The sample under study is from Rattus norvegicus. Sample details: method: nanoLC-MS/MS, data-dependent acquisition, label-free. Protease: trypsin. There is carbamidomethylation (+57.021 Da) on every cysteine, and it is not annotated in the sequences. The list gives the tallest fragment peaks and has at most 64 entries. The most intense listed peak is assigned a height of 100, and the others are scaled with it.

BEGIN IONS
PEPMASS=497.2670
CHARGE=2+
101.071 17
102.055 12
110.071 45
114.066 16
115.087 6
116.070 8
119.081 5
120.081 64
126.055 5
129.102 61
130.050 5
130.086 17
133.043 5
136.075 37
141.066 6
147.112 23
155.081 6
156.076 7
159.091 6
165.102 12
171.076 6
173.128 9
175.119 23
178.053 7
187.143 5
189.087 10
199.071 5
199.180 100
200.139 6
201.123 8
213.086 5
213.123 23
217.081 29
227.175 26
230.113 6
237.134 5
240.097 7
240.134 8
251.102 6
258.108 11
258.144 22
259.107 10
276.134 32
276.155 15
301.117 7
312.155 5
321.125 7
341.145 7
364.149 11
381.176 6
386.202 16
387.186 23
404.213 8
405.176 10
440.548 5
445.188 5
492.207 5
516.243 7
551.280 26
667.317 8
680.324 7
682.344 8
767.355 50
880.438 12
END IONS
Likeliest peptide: ILSEFQEK [0.99]
PTMs: none | Molecular formula: C45H72N10O15 | Calculated mass: 992.5179 Da | Error: +1.6 ppm | Backbone bonds with an ion: 7 of 7 | Peptide ends: one end was not made by the enzyme | Order taken from the database: none
Matched peaks: 101.071 imm. Q | 102.055 imm. E | 120.081 imm. F | 129.102 y1-H2O+ | 130.086 y1-NH3+ | 147.112 y1+ | 173.128 int. LS-CO | 189.087 int. SE-CO | 199.071 int. SE-H2O | 199.180 a2+ | 201.123 int. LS | 217.081 int. SE | 227.175 b2+ | 230.113 int. QE-CO | 240.097 int. QE-H2O | 258.108 int. QE | 258.144 y2-H2O+ | 276.134 int. FQ | 276.155 y2+ | 364.149 int. SEF | 386.202 y3-H2O+ | 387.186 y3-NH3+ | 404.213 y3+ | 405.176 int. EFQ | 492.207 int. SEFQ | 551.280 y4+ | 680.324 y5+ | 767.355 y6+ | 880.438 y7+